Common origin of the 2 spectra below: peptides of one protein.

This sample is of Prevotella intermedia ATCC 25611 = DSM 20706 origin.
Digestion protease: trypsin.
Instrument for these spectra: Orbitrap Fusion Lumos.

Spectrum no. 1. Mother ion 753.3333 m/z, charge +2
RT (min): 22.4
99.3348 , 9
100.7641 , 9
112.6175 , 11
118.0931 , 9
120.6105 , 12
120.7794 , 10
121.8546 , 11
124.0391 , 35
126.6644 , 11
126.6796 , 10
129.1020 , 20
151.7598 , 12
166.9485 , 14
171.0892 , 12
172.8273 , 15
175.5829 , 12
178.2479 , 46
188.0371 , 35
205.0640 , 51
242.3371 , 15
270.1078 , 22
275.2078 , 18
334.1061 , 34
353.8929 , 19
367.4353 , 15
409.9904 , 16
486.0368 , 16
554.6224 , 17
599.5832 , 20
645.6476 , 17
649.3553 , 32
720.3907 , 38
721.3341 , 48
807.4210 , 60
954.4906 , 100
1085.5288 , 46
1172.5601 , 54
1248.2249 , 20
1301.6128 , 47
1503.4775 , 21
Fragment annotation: y2 275.2078; y6 649.3553; y7 720.3907; y8 807.4210; y9 954.4906; y10 1085.5288; y11 1172.5601; y12 1301.6128; b2 205.0640; b3 334.1061; y1-H2O 129.1020; b3-CH4SO 270.1078; precursor-CH4SO^2 721.3341
Matches: {"GM[Oxidation]ESMFSAGESTKK": "99%"}

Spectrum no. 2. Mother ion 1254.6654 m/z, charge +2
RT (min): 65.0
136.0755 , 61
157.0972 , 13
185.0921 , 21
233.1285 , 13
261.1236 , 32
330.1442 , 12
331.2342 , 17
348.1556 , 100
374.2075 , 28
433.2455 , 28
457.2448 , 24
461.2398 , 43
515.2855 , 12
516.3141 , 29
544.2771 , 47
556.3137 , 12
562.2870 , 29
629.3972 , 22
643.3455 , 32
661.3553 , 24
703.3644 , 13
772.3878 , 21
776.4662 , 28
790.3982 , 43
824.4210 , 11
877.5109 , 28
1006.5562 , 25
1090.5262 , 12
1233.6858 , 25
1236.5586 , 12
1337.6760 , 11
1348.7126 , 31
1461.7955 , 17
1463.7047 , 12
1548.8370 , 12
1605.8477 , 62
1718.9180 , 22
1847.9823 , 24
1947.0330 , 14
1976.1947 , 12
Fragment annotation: y3 331.2342; y5 516.3141; y6 629.3972; y7 776.4662; y8 877.5109; y9 1006.5562; y11 1233.6858; y12 1348.7126; y13 1461.7955; y14 1548.8370; y15 1605.8477; y16 1718.9180; y17 1847.9823; y18 1947.0330; b2 185.0921; b3 348.1556; b4 461.2398; b5 562.2870; b6 661.3553; b7 790.3982; b3-H2O 330.1442; b5-H2O 544.2771; b6-H2O 643.3455; b7-H2O 772.3878; a2 157.0972; a4 433.2455; int(PY-CO) 233.1285; int(PY) 261.1236; int(PYI) 374.2075; int(PYITVE) 703.3644; Imm-Y 136.0755
Matches: {"SPYITVEIGSIDNLETFLNAAIK": "99%"}

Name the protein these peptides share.
ATP-dependent zinc metalloprotease FtsH (ftsH, A0A2G9IGA4).

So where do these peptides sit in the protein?
GMESMFSAGESTKK (36-49), SPYITVEIGSIDNLETFLNAAIK (98-120).

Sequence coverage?
Together they cover 37 out of 688 residues (5%).